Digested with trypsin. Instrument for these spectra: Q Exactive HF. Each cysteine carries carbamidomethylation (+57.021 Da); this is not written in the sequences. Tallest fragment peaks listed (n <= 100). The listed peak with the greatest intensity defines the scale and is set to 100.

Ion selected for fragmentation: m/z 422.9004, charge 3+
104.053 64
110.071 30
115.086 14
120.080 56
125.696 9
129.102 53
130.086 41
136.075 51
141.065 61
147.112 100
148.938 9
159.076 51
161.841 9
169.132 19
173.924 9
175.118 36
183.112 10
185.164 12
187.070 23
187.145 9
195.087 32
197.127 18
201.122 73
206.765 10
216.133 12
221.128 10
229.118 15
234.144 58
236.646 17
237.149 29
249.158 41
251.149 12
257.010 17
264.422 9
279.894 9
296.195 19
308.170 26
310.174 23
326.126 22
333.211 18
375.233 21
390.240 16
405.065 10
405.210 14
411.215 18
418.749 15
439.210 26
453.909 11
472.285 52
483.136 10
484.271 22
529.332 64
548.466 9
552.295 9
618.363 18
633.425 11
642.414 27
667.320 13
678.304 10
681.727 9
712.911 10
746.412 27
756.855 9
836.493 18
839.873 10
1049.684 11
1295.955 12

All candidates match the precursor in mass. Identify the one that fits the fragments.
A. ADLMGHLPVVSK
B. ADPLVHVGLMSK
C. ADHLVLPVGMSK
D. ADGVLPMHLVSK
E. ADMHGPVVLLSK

Select A (ADLMGHLPVVSK). Match counts for b and y ions: 10 for A, 3 for B, 5 for C, 4 for D and 3 for E.

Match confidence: secure
Annotation:
| m/z | ion |
|---|---|
| 147.112 | y1 |
| 234.144 | y2 |
| 333.211 | y3 |
| 529.332 | y5 |
| 642.414 | y6 |
| 390.240 | y7++ |
| 836.493 | y8 |
| 418.749 | y8++ |
| 484.271 | y9++ |
| 187.070 | b2 |
| 129.102 | y1-H2O |
| 130.086 | y1-NH3 |
| 216.133 | y2-H2O |
| 159.076 | a2 |
| 296.195 | int PVV |
| 308.170 | int GHL |
| 326.126 | int MGH |
| 439.210 | int LMGH |
| 104.053 | M immonium |
| 110.071 | H immonium |